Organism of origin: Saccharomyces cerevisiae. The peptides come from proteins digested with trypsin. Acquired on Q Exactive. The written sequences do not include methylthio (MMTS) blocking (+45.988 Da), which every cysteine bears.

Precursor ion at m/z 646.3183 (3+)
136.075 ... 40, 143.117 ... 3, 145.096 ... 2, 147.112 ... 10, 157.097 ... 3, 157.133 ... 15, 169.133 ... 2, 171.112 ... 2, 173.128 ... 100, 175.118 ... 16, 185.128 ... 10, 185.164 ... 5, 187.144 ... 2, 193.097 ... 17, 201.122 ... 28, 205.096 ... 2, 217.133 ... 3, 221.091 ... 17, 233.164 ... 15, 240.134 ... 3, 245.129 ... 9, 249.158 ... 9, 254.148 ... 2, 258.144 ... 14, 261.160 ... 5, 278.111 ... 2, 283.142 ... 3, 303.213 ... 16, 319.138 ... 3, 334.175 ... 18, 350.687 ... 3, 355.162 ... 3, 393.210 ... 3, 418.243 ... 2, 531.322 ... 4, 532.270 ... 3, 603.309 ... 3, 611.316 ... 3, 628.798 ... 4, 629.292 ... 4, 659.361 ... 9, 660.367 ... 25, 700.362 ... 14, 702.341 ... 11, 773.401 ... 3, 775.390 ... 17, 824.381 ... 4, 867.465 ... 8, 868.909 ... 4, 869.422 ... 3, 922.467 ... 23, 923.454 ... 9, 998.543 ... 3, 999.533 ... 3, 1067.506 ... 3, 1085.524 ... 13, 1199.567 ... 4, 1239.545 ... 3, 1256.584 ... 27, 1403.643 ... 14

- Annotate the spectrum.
  147.11	y1 +K
303.21	y2 +R
418.24	y3 +D
531.32	y4 +L
660.37	y5 +E
775.39	y6 +D
922.47	y7 +F
1085.52	y8 +Y
1199.57	y9 +N
1256.58	y10 +G
628.80	y10(2+)
1403.64	y11 +F
868.91	y14(2+) +GYL
201.12	b2 +SL
258.14	b3 +G
1067.51	y8-18
1239.55	y10-17
240.13	b3-18
173.13	a2
143.12	int. LG-28
171.11	int. LG
193.10	int. GY-28
205.10	int. FG
221.09	int. GY
233.16	int. LF-28
261.16	int. LF
278.11	int. NY
319.14	int. FGN
334.18	int. LGY
136.08	immonium Y

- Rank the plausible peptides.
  {"SLGYLFGNYFDELDRK": "very high, 99%"}